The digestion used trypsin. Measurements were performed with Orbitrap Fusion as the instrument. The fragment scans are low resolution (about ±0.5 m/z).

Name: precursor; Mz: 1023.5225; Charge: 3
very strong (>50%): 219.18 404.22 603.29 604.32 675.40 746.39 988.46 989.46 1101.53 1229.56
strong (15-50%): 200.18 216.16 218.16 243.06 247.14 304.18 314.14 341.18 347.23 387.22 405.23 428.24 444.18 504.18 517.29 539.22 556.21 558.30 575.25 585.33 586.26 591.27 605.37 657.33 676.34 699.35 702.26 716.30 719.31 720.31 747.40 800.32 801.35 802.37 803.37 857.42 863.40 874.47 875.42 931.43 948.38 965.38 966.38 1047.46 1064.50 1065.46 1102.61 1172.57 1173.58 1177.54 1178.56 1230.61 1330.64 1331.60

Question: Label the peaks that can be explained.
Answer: y2-18 at 200.18 | y2 at 218.16 | a2 at 219.18 | b2 at 247.14 | b3 at 304.18 | a4 at 347.23 | y3-17 at 387.22 | y3 at 404.22 | y3 isotope at 405.23 | b5-18 at 444.18 | y4 at 517.29 | y5 at 604.32 | y5 isotope at 605.37 | y6-18 at 657.33 | y6 at 675.40 | y6 isotope at 676.34 | y14^2+ at 716.30 | y7 at 746.39 | y7 isotope at 747.40 | b8 at 802.37 | y8-17 at 857.42 | y8 at 874.47 | y8 isotope at 875.42 | b9-17 at 948.38 | b9 at 965.38 | b9 isotope at 966.38 | y9 at 988.46 | y9 isotope at 989.46 | b10-17 at 1047.46 | b10 at 1064.50 | b10 isotope at 1065.46 | y10 at 1101.53 | y10 isotope at 1102.61 | y11 at 1172.57 | y11 isotope at 1173.58 | b11 at 1177.54 | b11 isotope at 1178.56 | y12 at 1229.56 | y12 isotope at 1230.61 | y13 at 1330.64 | y13 isotope at 1331.60

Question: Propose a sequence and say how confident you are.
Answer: FVGASPENYVIFAQNTTGAINQAASLWAK (99%)

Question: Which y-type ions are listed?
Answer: y2, y3, y4, y5, y6, y7, y8, y9, y10, y11, y12, y13 and y14.

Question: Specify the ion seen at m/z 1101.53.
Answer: m/z: 1101.53 | Ion: y10 | Description: the last 10 residues (INQAASLWAK), charge 1+